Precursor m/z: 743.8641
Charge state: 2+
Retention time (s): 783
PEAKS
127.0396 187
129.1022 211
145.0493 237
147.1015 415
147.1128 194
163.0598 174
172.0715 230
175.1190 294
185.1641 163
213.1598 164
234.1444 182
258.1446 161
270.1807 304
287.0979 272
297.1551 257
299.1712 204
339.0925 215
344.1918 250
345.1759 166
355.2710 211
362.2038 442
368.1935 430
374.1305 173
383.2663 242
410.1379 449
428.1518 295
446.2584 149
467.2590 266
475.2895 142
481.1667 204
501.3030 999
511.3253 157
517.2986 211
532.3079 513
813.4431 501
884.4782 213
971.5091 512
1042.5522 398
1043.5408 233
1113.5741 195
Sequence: GNDSAASAAPQAAVEK (very high)
Modifications: none; Chemical formula: C60H99N19O25; Calculated monoisotopic mass: 1485.7059 Da; Share of listed intensity explained: 39%; Protein match: MIR domain-containing protein (CHLRE_16g665450v5, A0A2K3CTW4); Taxon: Chlamydomonas reinhardtii; Measured neutral mass: 1485.714 Da
Ions assigned: 971.5091 is y10 | 813.4431 is y8 | 368.1935 is internal AAPQ | 1042.5522 is y11 | 287.0979 is b3 | 467.2590 is internal PQAAV | 297.1551 is internal APQ | 172.0715 is b2 | 884.4782 is y9 | 129.1022 is y1-H2O | 517.2986 is y5 | 1113.5741 is y12 | 147.1128 is y1 | 374.1305 is b4 | 258.1446 is y2-H2O | 446.2584 is y4

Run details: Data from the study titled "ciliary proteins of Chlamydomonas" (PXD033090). Sample origin: Chlamydomonas reinhardtii. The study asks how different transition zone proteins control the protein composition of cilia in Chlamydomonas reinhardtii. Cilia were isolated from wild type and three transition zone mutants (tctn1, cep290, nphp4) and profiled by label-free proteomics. Conditions of this sample: strain: 21gr (CC-1690, mt+); genotype: wild type; material: cilia. The proteins were cleaved with trypsin. The peptide ions were fragmented by HCD; the mass spectrometer was Q Exactive HF.